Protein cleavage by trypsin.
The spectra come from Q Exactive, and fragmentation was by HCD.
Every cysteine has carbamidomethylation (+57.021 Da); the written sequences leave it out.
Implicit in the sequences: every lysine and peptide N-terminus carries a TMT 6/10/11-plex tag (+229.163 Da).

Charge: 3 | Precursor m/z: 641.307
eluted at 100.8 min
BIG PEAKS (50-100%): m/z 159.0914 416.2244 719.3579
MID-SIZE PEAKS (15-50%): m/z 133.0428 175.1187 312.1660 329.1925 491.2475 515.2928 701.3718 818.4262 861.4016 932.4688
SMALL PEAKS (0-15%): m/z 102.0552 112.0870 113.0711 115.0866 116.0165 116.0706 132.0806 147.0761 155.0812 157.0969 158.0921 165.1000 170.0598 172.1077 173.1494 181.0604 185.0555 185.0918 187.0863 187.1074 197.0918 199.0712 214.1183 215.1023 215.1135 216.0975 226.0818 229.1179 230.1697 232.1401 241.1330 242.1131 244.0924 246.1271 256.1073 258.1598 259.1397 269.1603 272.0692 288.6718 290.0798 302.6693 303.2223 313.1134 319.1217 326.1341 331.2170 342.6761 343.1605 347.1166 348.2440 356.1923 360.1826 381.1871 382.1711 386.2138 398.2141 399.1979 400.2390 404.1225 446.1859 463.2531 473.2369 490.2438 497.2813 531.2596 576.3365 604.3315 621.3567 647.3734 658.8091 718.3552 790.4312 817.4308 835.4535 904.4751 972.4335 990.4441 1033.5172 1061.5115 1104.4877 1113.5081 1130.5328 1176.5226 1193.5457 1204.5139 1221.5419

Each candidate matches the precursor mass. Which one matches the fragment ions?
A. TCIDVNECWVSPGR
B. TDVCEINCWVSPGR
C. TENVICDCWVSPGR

Result: A, TCIDVNECWVSPGR.

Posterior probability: 99%
Annotation: 102.0552: imm(E), 112.0870: imm(R-NH3), 133.0428: imm(C(cam)), 155.0812: int(PG), 157.0969: int(SP-CO), 158.0921: y1-NH3, 159.0914: imm(W), 165.1000: y3²⁺, 175.1187: y1, 185.0918: int(SP), 187.1074: int(VS), 214.1183: int(VN), 215.1023: int(DV), 215.1135: y2-NH3, 216.0975: int(NE-CO), 226.0818: int(NE-H2O), 229.1179: int(ID), 230.1697: whole tag, 232.1401: y2, 242.1131: int(SPG), 244.0924: int(NE), 272.0692: int(EC-H2O), 290.0798: int(EC), 303.2223: a1, 312.1660: y3-NH3, 319.1217: int(CW-CO), 329.1925: y3, 331.2170: b1, 342.6761: y6-NH3²⁺, 343.1605: int(VNE), 347.1166: int(CW), 398.2141: y4-H2O, 399.1979: y4-NH3, 404.1225: int(NEC), 416.2244: y4, 446.1859: int(CWV), 463.2531: a2, 473.2369: b2-H2O, 491.2475: b2, 497.2813: y5-H2O, 515.2928: y5, 576.3365: a3, 604.3315: b3, 701.3718: y6, 719.3579: b4, 790.4312: a5, 818.4262: b5, 861.4016: y7, 904.4751: a6, 932.4688: b6, 972.4335: y8-H2O, 990.4441: y8, 1033.5172: a7, 1061.5115: b7, 1104.4877: y9, 1193.5457: a8, 1204.5139: b8-NH3, 1221.5419: b8